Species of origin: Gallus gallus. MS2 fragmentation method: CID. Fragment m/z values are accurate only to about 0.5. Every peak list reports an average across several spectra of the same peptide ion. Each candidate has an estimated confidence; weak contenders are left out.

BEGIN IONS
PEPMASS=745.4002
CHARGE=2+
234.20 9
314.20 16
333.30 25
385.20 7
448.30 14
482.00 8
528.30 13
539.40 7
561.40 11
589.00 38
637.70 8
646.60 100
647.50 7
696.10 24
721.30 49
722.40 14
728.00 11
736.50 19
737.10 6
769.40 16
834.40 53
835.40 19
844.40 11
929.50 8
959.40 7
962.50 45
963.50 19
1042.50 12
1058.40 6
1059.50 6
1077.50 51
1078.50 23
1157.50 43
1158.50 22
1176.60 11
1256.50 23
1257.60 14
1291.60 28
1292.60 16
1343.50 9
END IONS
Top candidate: VVDVDKLC(cam)LDVSK
Est. probability: 0.99
Other possibilities: n/a
PTMs: carbamidomethylation on C8 | Chemical formula: C64H112N16O22S | Calculated mass: 1488.7858 Da | From protein: Protein TENP (TENP, O42273) | Position in protein: 154-166 | Order not shown by the fragments: none
Peak annotations: [(234.20, "y2"), (333.30, "y3"), (448.30, "y4"), (561.40, "y5"), (721.30, "y6"), (834.40, "y7"), (962.50, "y8"), (482.00, "y8^2"), (1077.50, "y9"), (539.40, "y9^2"), (1176.60, "y10"), (589.00, "y10^2"), (1291.60, "y11"), (646.60, "y11^2"), (696.10, "y12^2"), (314.20, "b3"), (528.30, "b5"), (769.40, "b7"), (929.50, "b8"), (1042.50, "b9"), (1157.50, "b10"), (1256.50, "b11"), (1343.50, "b12"), (1059.50, "y9-18"), (385.20, "a4"), (736.50, "parent-18^2"), (722.40, "y6 isotope"), (835.40, "y7 isotope"), (963.50, "y8 isotope"), (1078.50, "y9 isotope"), (1158.50, "b10 isotope"), (1257.60, "b11 isotope"), (1292.60, "y11 isotope")]